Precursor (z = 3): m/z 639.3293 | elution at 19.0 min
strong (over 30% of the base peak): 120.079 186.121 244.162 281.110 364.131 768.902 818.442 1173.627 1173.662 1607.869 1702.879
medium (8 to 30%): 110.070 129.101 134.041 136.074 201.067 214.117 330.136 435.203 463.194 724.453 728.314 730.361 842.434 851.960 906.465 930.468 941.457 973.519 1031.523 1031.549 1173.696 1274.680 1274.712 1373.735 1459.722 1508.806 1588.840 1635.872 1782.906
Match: KDIFKANKEVPCYVFD, high, 90%
Modified residues: none | Formula: C89H134N20O25S | Monoisotopic mass: 1914.9550 Da | Precursor error: +5.8 ppm | Protein: Cation-independent mannose-6-phosphate receptor (IGF2R, P11717) | Observed mass: 1914.966 Da | Order not fixed by the main ion series: K1-V10, P11-C12
Interpreted peaks:
y1: 134.041
y2: 281.110
b10: 1173.662
b12: 1373.735
b13^2: 768.902
b14: 1635.872
b14^2: 818.442
b15: 1782.906
a14: 1607.869
internal-PC: 201.067
internal-PCY: 364.131
F immonium: 120.079
Y immonium: 136.074

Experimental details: Organism(s): Homo sapiens. Sample details: run type: fraction series; strain: IHW09060; material: HLA-homozygous B lymphoblastoid cells; medium: RPMI with 15% fetal bovine serum and sodium pyruvate; extract: HLA-DQ-bound peptides (SPVL3 antibody affinity eluate); fraction: RP-HPLC fraction 22. The peptides under study were measured in the absence of a protease digestion step. Spectra were acquired on TripleTOF 5600.